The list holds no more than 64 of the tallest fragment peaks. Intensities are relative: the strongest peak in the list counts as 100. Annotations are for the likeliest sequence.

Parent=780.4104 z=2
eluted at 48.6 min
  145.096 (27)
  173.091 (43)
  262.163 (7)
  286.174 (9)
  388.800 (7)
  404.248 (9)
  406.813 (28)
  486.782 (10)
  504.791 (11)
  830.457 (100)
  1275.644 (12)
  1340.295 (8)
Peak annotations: 145.10 = a2 | 173.09 = b2 | 286.17 = b3 | 404.25 = y4 | 830.46 = y8
Rank 1: TALDDTLPLSESGIK
Probability correct: 90%
Modifications: none
Chemical formula: C67H114N16O26
Calculated mass: 1558.8090 Da
Mass error: -1.8 ppm
Matched intensity: 69%
Bonds covered: 4 of 14
Measured neutral mass: 1558.806 Da
Residues whose order the peaks leave open: T1-A2, D4-L7, P8-E11, S12-K15

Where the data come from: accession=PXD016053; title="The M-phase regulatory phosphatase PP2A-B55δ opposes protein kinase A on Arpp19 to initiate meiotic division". The analysed material came from Xenopus laevis. Proteolysis was carried out with trypsin. These spectra were measured on Q Exactive Plus.